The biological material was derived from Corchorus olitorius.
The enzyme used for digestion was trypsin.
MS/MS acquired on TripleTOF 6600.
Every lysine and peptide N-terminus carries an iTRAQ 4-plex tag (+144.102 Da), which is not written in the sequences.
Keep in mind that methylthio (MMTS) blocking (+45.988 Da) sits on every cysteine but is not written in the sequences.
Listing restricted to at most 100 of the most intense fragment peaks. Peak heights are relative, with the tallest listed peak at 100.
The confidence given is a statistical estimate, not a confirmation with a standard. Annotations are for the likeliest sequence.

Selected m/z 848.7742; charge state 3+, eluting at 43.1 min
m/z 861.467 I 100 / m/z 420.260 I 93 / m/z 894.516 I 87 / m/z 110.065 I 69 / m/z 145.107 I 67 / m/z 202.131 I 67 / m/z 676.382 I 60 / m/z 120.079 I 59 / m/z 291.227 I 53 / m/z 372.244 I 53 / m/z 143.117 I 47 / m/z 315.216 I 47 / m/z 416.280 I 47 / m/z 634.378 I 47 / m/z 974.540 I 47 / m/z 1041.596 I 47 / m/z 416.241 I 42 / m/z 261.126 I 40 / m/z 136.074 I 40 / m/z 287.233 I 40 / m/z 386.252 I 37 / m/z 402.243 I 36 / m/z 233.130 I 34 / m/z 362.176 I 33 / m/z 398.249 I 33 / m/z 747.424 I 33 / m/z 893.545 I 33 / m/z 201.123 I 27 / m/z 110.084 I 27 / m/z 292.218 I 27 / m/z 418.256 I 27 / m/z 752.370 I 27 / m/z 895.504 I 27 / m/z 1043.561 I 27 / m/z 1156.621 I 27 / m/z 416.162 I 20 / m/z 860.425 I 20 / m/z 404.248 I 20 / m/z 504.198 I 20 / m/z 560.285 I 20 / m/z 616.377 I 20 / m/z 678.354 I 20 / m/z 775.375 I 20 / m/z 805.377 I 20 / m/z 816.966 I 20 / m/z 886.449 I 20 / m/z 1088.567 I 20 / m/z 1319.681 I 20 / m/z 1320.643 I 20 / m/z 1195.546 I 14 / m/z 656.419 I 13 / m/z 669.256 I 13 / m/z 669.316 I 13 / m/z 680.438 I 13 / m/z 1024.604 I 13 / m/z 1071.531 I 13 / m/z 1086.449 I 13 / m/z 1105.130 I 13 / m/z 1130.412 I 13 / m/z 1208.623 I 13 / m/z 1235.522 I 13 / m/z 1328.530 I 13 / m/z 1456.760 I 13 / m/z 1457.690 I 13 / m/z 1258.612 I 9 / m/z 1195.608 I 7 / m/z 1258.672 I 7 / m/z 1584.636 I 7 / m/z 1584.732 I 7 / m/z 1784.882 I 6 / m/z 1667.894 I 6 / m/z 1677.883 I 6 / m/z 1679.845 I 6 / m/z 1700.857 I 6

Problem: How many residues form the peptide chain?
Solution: 19 amino acid residues.

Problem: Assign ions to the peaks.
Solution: 120.079 -> imm F; 136.074 -> imm Y; 202.131 -> b1; 233.130 -> int PY-CO; 261.126 -> int PY; 315.216 -> b2; 362.176 -> int TPY; 398.249 -> b3-H2O; 402.243 -> y2-H2O; 416.162 -> int HYD; 420.260 -> y2; 616.377 -> y4-H2O; 634.378 -> y4; 676.382 -> b5; 747.424 -> b6; 752.370 -> b12++; 861.467 -> b7; 894.516 -> y6; 974.540 -> b8; 1041.596 -> y7; 1088.567 -> b9; 1156.621 -> y8; 1208.623 -> b10-NH3; 1319.681 -> y9; 1456.760 -> y10

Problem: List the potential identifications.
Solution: GITPYANLNHYDFPYTLEK (confidence 99%)

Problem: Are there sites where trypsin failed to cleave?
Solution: It has none.